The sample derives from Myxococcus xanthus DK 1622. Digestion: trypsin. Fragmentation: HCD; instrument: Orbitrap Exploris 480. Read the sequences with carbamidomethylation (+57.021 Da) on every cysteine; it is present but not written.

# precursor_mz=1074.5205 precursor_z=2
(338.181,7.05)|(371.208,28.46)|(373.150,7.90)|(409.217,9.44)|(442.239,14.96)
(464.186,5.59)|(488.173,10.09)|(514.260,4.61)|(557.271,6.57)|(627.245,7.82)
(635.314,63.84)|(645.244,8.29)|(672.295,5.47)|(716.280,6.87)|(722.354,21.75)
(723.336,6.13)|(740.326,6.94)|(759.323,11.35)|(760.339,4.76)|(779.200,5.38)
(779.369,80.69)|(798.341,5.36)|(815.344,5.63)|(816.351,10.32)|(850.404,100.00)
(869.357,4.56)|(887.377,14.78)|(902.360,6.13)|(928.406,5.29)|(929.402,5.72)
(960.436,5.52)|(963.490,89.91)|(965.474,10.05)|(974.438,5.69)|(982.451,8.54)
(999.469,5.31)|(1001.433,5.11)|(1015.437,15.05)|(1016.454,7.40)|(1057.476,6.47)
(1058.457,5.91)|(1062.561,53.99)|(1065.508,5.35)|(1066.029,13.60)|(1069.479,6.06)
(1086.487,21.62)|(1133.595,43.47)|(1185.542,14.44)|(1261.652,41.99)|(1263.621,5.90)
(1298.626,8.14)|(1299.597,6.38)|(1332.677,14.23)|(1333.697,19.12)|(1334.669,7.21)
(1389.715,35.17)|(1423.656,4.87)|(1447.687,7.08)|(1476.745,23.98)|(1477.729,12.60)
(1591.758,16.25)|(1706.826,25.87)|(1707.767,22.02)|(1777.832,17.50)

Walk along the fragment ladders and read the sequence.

The neutral mass is 2147.026 Da for the 2+ precursor at m/z 1074.5205.

y series, C-terminal residue first, counted from water plus a proton (19.018):
y2 338.181: +319.163 = maybe R + Y; order not shown
y3 409.217: +71.036 = A
y5 635.314: +226.097 = maybe E + P; order not shown
y6 722.354: +87.040 = S
y7 779.369: +57.015 = G
y8 850.404: +71.035 = A
y9 963.490: +113.086 = L/I
y10 1062.561: +99.071 = V
y11 1133.595: +71.034 = A
y12 1261.652: +128.057 = Q
y13 1332.677: +71.025 = A
y14 1389.715: +57.038 = G
y15 1476.745: +87.030 = S
y16 1591.758: +115.013 = D
y? 1777.832: +186.074 = maybe W, or A + D, or E + G; order not shown
Delta (MH+ - last y): 370.20 = an unread stretch

b series, N-terminal residue first, counted from a proton (1.007):
b? 371.208: +370.201 = an unread stretch
b? 442.239: +71.031 = A
b? 557.271: +115.032 = D
b? 672.295: +115.024 = D
b? 759.323: +87.028 = S
b? 816.351: +57.028 = G
b? 887.377: +71.026 = A
b? 1015.437: +128.060 = Q
b? 1086.487: +71.050 = A
b? 1185.542: +99.055 = V
b? 1298.626: +113.084 = L/I

That gives (370.201 Da)ADDSGAQAVLAGS(226.097 Da)A(319.163 Da); these steps do not settle the rest. I and L are not distinguished.

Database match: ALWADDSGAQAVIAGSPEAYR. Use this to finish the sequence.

The gap of 370.201 is ALW, calculated 370.200.
The gap of 226.097 is PE, calculated 226.095.
The gap of 319.163 is YR, calculated 319.164.
Calculated mass 2147.028 Da; observed 2147.026 Da.

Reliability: almost certain, 99%
Assignments: 338.181 = y2; 371.208 = b3; 373.150 = int. WAD; 409.217 = y3; 442.239 = b4; 557.271 = b5; 635.314 = y5; 672.295 = b6; 722.354 = y6; 759.323 = b7; 779.369 = y7; 798.341 = b8-H2O; 816.351 = b8; 850.404 = y8; 887.377 = b9; 963.490 = y9; 982.451 = y19²⁺; 1015.437 = b10; 1062.561 = y10; 1065.508 = prec-H2O²⁺; 1066.029 = prec-NH3²⁺; 1069.479 = b11-NH3; 1086.487 = b11; 1133.595 = y11; 1185.542 = b12; 1261.652 = y12; 1298.626 = b13; 1332.677 = y13; 1389.715 = y14; 1476.745 = y15; 1591.758 = y16; 1706.826 = y17; 1777.832 = y18